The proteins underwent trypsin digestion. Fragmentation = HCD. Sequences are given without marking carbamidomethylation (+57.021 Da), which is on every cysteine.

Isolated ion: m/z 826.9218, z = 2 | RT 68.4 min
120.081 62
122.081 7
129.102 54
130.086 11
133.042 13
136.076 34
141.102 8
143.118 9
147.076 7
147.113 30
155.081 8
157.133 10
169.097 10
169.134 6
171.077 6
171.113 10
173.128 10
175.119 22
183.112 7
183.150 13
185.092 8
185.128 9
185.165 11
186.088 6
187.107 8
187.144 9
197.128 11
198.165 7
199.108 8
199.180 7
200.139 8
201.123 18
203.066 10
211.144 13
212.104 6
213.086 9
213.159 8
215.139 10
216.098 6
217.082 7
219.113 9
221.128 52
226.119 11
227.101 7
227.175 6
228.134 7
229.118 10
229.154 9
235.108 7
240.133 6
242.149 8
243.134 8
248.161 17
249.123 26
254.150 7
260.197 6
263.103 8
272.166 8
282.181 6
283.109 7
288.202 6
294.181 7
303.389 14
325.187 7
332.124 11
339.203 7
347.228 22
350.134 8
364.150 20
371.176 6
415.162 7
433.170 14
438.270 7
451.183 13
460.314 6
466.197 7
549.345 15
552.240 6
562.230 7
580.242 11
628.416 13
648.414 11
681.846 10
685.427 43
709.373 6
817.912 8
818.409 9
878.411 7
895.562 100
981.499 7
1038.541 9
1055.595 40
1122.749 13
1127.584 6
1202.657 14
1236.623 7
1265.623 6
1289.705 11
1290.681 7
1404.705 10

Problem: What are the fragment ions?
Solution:
| m/z | ion |
|---|---|
| 147.113 | y1 |
| 248.161 | y2 |
| 347.228 | y3 |
| 460.314 | y4 |
| 685.427 | y7 |
| 895.562 | y9 |
| 1055.595 | y10 |
| 1202.657 | y11 |
| 1289.705 | y12 |
| 1404.705 | y13 |
| 249.123 | b2 |
| 364.150 | b3 |
| 451.183 | b4 |
| 129.102 | y1-H2O |
| 130.086 | y1-NH3 |
| 433.170 | b4-H2O |
| 580.242 | b5-H2O |
| 221.128 | a2 |
| 817.912 | parent-H2O^2 |
| 818.409 | parent-NH3^2 |
| 141.102 | PA-CO internal |
| 143.118 | IG-CO internal |
| 155.081 | GP internal |
| 157.133 | AI-CO internal |
| 169.097 | PA internal |
| 171.113 | IG internal |
| 173.128 | VT-CO internal |
| 183.112 | VT-H2O internal |
| 183.150 | PI-CO internal |
| 185.128 | AI internal |
| 185.165 | IV-CO internal |
| 201.123 | VT internal |
| 203.066 | DS internal |
| 211.144 | PI internal |
| 213.159 | IV internal |
| 226.119 | GPA internal |
| 235.108 | SF internal |
| 263.103 | FD internal |
| 282.181 | PAI internal |
| 332.124 | FDS-H2O internal |
| 339.203 | IGPA internal |
| 350.134 | FDS internal |
| 371.176 | CPI internal |
| 120.081 | Imm-F |
| 133.042 | Imm-C(cam) |

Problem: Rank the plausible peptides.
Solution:
- TFDSFCPIGPAIVTK 99%

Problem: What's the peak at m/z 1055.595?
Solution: At m/z 1055.595: y10, corresponding to the last 10 residues (CPIGPAIVTK), charge 1+.